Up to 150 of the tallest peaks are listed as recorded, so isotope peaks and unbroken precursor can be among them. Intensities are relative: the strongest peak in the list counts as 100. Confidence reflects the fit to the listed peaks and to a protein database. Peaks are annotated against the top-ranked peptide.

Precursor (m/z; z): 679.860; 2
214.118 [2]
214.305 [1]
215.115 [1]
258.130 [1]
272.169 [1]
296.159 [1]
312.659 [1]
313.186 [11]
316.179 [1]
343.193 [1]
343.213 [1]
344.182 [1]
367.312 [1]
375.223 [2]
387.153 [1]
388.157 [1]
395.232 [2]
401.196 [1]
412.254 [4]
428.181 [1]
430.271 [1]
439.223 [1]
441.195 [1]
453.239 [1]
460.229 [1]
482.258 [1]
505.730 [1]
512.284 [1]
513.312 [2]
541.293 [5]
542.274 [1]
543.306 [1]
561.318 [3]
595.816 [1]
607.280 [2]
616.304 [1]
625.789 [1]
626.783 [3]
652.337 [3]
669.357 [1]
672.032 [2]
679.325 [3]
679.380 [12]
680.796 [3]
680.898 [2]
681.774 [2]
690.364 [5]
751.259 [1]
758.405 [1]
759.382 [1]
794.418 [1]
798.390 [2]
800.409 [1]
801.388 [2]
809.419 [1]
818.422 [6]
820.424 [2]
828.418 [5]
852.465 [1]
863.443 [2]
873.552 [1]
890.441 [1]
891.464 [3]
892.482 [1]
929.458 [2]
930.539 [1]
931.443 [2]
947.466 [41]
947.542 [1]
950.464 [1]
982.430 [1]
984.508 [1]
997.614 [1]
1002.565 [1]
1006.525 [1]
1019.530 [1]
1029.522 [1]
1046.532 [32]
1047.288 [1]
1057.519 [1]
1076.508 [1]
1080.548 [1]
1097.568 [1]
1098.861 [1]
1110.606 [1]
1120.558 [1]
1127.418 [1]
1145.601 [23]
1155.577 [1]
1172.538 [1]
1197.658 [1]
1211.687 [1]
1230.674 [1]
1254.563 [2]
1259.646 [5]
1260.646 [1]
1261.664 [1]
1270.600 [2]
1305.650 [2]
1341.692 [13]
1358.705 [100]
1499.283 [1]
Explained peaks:
b2 214.118
b3-NH3 296.159
b3 313.186
y3 375.223
b4-NH3 395.232
y6-NH3++ 401.196
b4 412.254
b5 541.293
y4-H2O 543.306
y4 561.318
b6 669.357
y5 690.364
b7 798.390
y6-H2O 800.409
y6-NH3 801.388
y6 818.422
y7-H2O 929.458
y7 947.466
y8 1046.532
b9-NH3 1080.548
b9 1097.568
y9 1145.601
y10 1259.646
y10 13C 1260.646
parent 1358.705
Interpretation: VNVVEQEK(+58.01)IDK
Reliability: 75%
Neutral mass: 1357.705 Da

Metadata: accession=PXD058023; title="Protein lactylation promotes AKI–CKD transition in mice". The analysed material came from Mus musculus. Experimental condition: material: kidney. Enzyme used for proteolysis: trypsin. MS instrument: timsTOF Pro. The peak lists were processed by MaxQuant, which moves fragments of known charge to their 1+ m/z.